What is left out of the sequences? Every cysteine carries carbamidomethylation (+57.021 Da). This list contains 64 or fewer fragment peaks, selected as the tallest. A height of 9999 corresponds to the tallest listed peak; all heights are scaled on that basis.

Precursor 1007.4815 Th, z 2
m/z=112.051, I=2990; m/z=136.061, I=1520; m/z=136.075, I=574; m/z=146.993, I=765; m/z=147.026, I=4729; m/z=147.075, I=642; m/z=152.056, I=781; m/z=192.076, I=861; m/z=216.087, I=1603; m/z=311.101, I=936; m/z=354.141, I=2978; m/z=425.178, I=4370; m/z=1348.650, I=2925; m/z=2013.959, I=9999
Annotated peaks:
1348.650 → y11
354.141 → b3 +(-17.03)-QNQ
425.178 → b4 +A
2013.959 → precursor
Peptide candidates: {"(-17.03)-QNQALQEMQDELDNVKK": "tentative, 60%"}
Observed mass: 2012.948 Da

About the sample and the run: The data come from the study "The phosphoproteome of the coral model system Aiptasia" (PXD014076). The sample comes from Exaiptasia diaphana. Recorded for this sample: material: whole anemones; extract: TiO2 phosphopeptide enrichment after high pH fractionation. Enzyme: trypsin. The software merged each recognised isotope cluster into one peak at charge 1.